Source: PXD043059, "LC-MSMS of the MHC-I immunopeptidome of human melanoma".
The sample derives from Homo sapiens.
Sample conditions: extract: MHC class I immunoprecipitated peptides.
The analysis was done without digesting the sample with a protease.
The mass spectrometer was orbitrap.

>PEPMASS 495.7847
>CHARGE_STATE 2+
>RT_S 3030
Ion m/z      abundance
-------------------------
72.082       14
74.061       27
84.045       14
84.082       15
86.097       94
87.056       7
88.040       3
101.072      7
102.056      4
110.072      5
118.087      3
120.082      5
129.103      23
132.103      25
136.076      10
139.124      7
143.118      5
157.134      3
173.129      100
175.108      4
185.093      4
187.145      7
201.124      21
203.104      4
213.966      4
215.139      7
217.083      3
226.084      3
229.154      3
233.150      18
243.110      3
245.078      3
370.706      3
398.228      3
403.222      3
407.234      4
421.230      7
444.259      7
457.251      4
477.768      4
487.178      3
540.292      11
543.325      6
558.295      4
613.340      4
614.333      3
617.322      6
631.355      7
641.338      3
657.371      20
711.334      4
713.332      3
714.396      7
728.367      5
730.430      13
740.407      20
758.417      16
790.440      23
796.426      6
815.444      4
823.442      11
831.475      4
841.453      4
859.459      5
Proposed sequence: SLSRVNTTL
Match confidence: 0.99
Competing matches: none
Modifications: none
Elemental formula: C41H75N13O15
Monoisotopic mass: 989.5506 Da
Precursor mass error: +4.3 ppm
Backbone bonds with an ion: 6 of 8
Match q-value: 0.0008
From protein: Laminin subunit alpha-1 (LAMA1, P25391)
Protein's organism: Homo sapiens
Measured neutral mass: 989.555 Da
Peak assignments: a(2) (173.13); imm(L/I) (86.10); imm(T) (74.06); y(1) (132.10); y(7) (790.44); b(2) (201.12); b(7)-H2O (740.41); b(6) (657.37); y(2) (233.15); b(7) (758.42); imm(V) (72.08); y(2)-H2O (215.14); imm(N) (87.06); b(4) (444.26); b(8)-H2O 2+ (421.23); b(5) (543.33); b(8) (859.46); internal-TT (203.10); internal-TT-CO (175.11); b(8)-H2O (841.45); a(8) (831.48); internal-SRVN (457.25); internal-TT-H2O (185.09); b(7)-H2O 2+ (370.71)